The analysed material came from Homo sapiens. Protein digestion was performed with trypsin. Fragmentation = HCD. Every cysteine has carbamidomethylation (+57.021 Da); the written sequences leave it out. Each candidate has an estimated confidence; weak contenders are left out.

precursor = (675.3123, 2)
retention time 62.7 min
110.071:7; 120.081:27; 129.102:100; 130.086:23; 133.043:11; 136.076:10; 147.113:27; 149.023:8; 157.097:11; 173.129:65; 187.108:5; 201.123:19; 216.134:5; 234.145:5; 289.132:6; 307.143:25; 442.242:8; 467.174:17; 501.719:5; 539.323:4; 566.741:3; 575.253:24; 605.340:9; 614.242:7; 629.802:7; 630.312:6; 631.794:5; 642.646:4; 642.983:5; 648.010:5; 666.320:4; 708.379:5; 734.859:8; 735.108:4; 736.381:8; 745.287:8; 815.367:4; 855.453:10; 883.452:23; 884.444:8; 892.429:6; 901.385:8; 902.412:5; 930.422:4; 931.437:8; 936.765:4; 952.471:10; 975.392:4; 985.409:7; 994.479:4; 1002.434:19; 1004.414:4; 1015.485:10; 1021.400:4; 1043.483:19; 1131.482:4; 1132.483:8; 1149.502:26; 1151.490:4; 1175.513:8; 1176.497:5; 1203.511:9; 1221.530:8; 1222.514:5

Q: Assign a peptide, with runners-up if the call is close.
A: SLFTRMFCCK
P(correct): 0.99

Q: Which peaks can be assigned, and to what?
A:
120.081 → imm(F)
129.102 → y1-H2O
130.086 → y1-NH3
133.043 → imm(C(cam))
147.113 → y1
173.129 → a2
201.123 → b2
289.132 → y2-H2O
307.143 → y2
467.174 → y3
501.719 → y7^2+
566.741 → y8-NH3^2+
575.253 → y8^2+
605.340 → b5
614.242 → y4
631.794 → y9^2+
736.381 → b6
745.287 → y5
855.453 → a7
883.452 → b7
901.385 → y6
985.409 → y7-NH3
1002.434 → y7
1015.485 → a8
1043.483 → b8
1131.482 → y8-H2O
1132.483 → y8-NH3
1149.502 → y8
1175.513 → a9
1203.511 → b9

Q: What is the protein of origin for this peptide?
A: Transcription initiation factor TFIID subunit 2 (TAF2, Q6P1X5), residues 721 to 730.